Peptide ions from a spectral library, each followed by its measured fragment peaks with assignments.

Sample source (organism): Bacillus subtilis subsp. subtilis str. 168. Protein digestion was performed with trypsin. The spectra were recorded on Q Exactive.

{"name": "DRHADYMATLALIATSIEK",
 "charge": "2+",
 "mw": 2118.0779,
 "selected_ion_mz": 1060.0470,
 "mz_array": [2119.0889, 1245.5823, 1358.6510, 595.2598, 211.9052, 129.1026, 648.3572, 476.2733, 276.1555, 1471.7147, 258.1457, 577.3199, 736.3774, 147.1127, 1051.5543, 389.2396, 761.4410, 120.0811, 110.0717, 1525.8093, 1472.6956, 1003.0274, 1044.4445, 578.7692, 587.7730, 630.5256, 304.7986, 588.2665, 136.0766, 255.1095, 173.1273, 130.0870, 102.6830, 121.6584, 398.1202, 227.4958, 124.5652],
 "intensity_array": [1000, 261, 190, 163, 126, 94, 81, 74, 74, 73, 73, 63, 58, 55, 51, 42, 40, 39, 34, 33, 32, 31, 31, 29, 28, 27, 27, 26, 25, 24, 23, 23, 23, 22, 21, 20, 20],
 "annotation": ["prec", "b11", "b12", "b5", "", "y1-H2O", "y6", "y4", "y2", "", "y2-H2O", "y5", "b13^2", "y1", "", "y3", "y7", "", "H immonium", "", "", "", "", "b10-H2O^2", "b10^2", "", "", "", "Y immonium", "b2-NH3", "", "y1-NH3", "", "", "", "", ""]}
Chance of being right: 99%

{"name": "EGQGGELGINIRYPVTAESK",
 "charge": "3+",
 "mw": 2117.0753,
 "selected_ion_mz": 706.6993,
 "mz_array": [1803.9634, 1447.7950, 1560.8774, 129.1026, 234.1450, 297.1203, 1746.9426, 186.0878, 1689.9207, 169.0614, 101.0716, 120.0811, 147.1132, 354.1422, 1277.6843, 136.0762, 325.1883, 1914.0063, 187.0723, 394.1357, 258.1088, 224.0416, 143.1178, 254.1505, 185.1651, 102.0556, 138.0919, 244.0935, 129.0661, 130.0869, 731.3929, 411.1631, 280.1663, 366.1408, 315.1307, 213.1604, 141.0661, 201.1237, 226.0374, 535.2772],
 "intensity_array": [1000, 869, 717, 537, 420, 407, 344, 315, 261, 247, 231, 225, 201, 190, 175, 167, 163, 161, 149, 127, 125, 122, 121, 121, 114, 109, 101, 98, 91, 91, 89, 85, 81, 80, 76, 72, 71, 69, 68, 68],
 "annotation": ["y17", "y13", "y14", "y1-H2O", "y2", "b3-H2O", "y16", "int GQ", "y15", "b2-H2O", "Q immonium", "", "y1", "b4-H2O", "y11", "Y immonium", "", "y18-H2O", "b2", "", "", "", "", "", "", "a1", "", "int GGE", "", "y1-NH3", "y7", "b5-H2O", "", "", "b3", "", "", "int VT", "", "y5"]}
Chance of being right: 99%

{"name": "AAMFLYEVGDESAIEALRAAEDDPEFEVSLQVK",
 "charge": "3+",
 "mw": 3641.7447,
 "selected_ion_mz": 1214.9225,
 "mz_array": [2718.3059, 1175.6318, 2817.3691, 274.1223, 3109.4792, 2946.4084, 421.1907, 574.3569, 393.1954, 104.0533, 534.2744, 229.1002, 1290.6605, 1543.6874, 506.2824, 403.2344, 120.0811, 279.1167, 463.2364, 374.2396, 1331.1376, 826.3824, 697.3389, 357.2120, 489.2556, 261.1591, 392.1944, 251.1216, 3222.5430, 350.1550, 2146.0540, 673.4285, 293.1129, 1934.8588, 332.1971, 2547.2703, 487.3250, 949.5345, 1209.1110, 376.1710],
 "intensity_array": [1000, 584, 430, 406, 382, 274, 240, 174, 171, 170, 165, 158, 117, 116, 111, 107, 100, 96, 95, 91, 88, 87, 85, 75, 75, 73, 68, 67, 65, 65, 63, 63, 63, 58, 57, 55, 53, 51, 51, 50],
 "annotation": ["y25", "y10", "y26", "b3", "y28", "y27", "b4", "y5", "a4", "M immonium", "b5", "", "y11", "", "a5", "", "F immonium", "int MF", "int AMFL", "y3", "y24^2", "b7", "b6", "y3-NH3", "", "int FL", "", "int MF-CO", "y29", "int AMF", "y19", "y6", "int YE", "", "", "", "y4", "y8", "y22^2", ""]}
Chance of being right: 99%